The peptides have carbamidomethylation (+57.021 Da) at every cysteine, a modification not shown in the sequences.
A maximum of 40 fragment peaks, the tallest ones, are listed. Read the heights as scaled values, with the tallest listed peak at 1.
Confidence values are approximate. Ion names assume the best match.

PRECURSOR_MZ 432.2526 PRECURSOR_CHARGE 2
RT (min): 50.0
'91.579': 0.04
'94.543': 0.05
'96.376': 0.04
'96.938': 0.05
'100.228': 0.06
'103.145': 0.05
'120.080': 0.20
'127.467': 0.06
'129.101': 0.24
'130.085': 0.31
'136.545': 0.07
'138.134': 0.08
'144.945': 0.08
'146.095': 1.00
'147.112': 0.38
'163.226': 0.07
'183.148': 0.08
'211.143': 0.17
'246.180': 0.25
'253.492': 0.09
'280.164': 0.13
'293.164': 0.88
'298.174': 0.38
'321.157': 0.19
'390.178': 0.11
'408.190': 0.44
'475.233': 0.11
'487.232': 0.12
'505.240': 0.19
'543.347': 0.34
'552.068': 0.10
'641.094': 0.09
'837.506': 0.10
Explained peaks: 147.112 y1 +K, 246.180 y2 +V, 543.347 y5 +SPL, 321.157 b2 +(+26)-FF, 408.190 b3 +S, 505.240 b4 +P, 129.101 y1-H2O, 130.085 y1-NH3, 390.178 b3-H2O, 487.232 b4-H2O, 146.095 a1, 293.164 a2, 183.148 internal PL-CO, 211.143 internal PL, 280.164 internal SPL-H2O, 298.174 internal SPL, 120.080 immonium F
Match: (+26)-FFSPLVK
ID confidence: 90%
Alternative assignments: none close
Modified residues: an acetaldehyde adduct on the N-terminus
Bonds covered: 5 of 6
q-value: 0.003
Organism: Flavobacterium johnsoniae
Observed mass: 862.491 Da
Residues the ladder does not order: F1-F2

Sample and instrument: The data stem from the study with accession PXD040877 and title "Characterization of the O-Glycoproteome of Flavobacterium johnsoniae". The sample was obtained from Flavobacterium johnsoniae UW101. Experimental condition: strain: UW101; material: soluble fraction; extract: SDS-PAGE gel bands, trypsin digest. Proteins were cut into peptides with trypsin. Instrument: Orbitrap Fusion Lumos.